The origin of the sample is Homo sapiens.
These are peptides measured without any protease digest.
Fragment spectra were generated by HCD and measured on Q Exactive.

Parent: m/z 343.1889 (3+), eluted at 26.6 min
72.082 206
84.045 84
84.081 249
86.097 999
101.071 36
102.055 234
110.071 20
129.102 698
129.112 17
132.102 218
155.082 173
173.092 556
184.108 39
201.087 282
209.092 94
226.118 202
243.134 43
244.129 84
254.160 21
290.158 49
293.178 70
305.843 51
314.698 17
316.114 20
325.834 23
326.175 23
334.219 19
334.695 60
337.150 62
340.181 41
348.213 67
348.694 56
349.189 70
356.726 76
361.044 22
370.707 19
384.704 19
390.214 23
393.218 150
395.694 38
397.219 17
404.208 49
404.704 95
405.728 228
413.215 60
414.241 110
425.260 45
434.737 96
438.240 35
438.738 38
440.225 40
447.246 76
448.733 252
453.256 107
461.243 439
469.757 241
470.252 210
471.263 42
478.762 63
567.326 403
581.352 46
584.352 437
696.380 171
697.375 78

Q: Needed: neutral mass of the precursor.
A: Computed: 1026.545 Da. Method: (m/z − 1.00728) × 3.

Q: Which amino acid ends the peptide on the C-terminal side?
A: L/I, that is, leucine or isoleucine.

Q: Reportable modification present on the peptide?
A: No, none.

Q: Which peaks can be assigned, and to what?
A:
ion	m/z
imm L/I	86.097
a2	173.092
y5	584.352
y5-NH3	567.326
b2	201.087
b8^2	448.733
imm K-NH3	84.081
y8-H2O^2	469.757
imm E	102.055
y7-NH3^2	405.728
y1	132.102
y8-NH3^2	470.252
y7^2	414.241
PRAQ internal	453.256
imm E-H2O	84.045
DK internal	244.129
y6^2	356.726
b6^2	349.189
y6-NH3^2	348.213
y8^2	478.762
y2-NH3	243.134
b6-H2O^2	340.181
b8-NH3^2	440.225
imm Q	101.071
PR internal	254.160
b3	316.114
b7^2	384.704
imm R	129.112

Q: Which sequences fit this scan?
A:
1) AEDKPRAQL (almost certain, 99%)

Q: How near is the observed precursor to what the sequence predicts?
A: The m/z calculates to 343.1892, so the error is -0.9 ppm.

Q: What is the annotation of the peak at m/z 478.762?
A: What appears at m/z 478.762 is y8^2, namely the last 8 residues (EDKPRAQL), charge 2+.